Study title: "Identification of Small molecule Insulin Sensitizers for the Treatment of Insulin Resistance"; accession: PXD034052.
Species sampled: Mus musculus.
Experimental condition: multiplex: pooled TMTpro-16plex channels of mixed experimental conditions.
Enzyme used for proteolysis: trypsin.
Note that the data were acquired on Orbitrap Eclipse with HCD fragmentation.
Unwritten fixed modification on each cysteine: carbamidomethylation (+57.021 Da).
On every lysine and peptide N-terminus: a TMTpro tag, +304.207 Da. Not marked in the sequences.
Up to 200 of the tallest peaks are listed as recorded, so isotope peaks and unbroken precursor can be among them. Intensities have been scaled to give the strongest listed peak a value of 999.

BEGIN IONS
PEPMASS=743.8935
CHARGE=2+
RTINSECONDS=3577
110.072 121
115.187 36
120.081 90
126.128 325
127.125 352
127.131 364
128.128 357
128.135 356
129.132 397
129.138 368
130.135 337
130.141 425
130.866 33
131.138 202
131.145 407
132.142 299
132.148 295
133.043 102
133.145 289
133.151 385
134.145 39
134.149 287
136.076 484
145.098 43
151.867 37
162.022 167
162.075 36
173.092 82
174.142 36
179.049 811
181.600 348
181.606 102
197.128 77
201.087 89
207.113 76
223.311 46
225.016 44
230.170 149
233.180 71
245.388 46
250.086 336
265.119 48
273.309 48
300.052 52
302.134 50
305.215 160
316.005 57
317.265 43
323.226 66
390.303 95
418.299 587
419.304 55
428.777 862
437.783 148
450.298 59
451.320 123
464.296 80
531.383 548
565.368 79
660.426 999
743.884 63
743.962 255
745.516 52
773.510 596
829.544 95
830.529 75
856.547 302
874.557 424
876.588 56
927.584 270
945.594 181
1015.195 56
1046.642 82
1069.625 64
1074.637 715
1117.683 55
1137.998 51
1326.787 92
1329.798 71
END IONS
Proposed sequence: LIELTAEYAC (almost certain)
Mods: only the fixed ones; Bond coverage: 9 of 9; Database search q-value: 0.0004; From protein: Complex I assembly factor ACAD9, mitochondrial (Acad9, Q8JZN5); Species: Mus musculus; Measured neutral mass: 1485.772 Da; Residues whose order the peaks leave open: none
Peaks accounted for:
y1	179.049
y2	250.086
b1	418.299
b2	531.383
b3	660.426
b4	773.510
b5	874.557
b6	945.594
b7	1074.637
b5-H2O	856.547
b6-H2O	927.584
a1	390.303
a4	745.516
a7	1046.642
internal-TA-CO	145.098
internal-TA	173.092
internal-AE	201.087
internal-TAE	302.134
imm. C(cam)	133.043
imm. Y	136.076
intact tag	305.215
tag reporter	126.128
tag reporter	127.125
tag reporter	127.131
tag reporter	128.128
tag reporter	128.135
tag reporter	129.132
tag reporter	129.138
tag reporter	130.135
tag reporter	130.141
tag reporter	131.138
tag reporter	131.145
tag reporter	132.142
tag reporter	132.148
tag reporter	133.145
tag reporter	133.151
tag reporter	134.145
tag reporter	134.149
b1 isotope	419.304